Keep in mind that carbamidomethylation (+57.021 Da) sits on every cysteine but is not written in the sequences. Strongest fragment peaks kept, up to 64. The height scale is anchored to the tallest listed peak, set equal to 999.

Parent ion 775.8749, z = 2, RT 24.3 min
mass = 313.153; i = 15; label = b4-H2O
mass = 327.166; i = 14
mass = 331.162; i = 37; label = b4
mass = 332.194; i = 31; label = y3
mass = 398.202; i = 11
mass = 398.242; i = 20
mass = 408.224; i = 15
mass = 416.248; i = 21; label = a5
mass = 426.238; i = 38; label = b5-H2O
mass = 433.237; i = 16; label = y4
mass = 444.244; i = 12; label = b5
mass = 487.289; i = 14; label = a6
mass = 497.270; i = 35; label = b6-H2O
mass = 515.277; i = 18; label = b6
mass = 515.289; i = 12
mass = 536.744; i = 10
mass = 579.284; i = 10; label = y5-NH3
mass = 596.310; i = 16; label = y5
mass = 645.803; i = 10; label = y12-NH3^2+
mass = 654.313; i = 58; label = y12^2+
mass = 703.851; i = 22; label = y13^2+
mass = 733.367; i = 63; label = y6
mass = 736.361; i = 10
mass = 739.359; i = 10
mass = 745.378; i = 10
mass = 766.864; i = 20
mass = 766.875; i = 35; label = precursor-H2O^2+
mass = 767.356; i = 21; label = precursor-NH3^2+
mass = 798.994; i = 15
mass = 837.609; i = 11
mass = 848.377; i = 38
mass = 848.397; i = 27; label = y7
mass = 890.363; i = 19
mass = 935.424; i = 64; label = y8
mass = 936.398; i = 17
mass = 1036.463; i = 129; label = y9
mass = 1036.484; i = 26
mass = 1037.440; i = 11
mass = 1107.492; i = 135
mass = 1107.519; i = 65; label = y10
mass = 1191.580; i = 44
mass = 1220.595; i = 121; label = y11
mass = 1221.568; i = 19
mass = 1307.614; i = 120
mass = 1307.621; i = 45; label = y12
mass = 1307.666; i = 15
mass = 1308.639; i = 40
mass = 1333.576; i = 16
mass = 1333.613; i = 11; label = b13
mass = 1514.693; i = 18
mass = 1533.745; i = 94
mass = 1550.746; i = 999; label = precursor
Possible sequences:
* GSVSLATSDHYTNAK	0.99
Monoisotopic mass: 1549.7372 Da | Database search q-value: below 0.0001 | From protein: Single-stranded DNA-binding protein (ssb, A0A3M7TI54) | Taxon: Chryseobacterium nematophagum | Observed mass: 1549.735 Da

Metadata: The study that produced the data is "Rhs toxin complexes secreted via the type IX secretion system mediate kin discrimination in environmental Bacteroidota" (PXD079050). This one is from Chryseobacterium nematophagum. Recorded for this sample: material: culture supernatant (secreted proteins); genotype: wild type; time: overnight culture; extract: TCA precipitation. The digestion used trypsin. The measurements were made on timsTOF HT.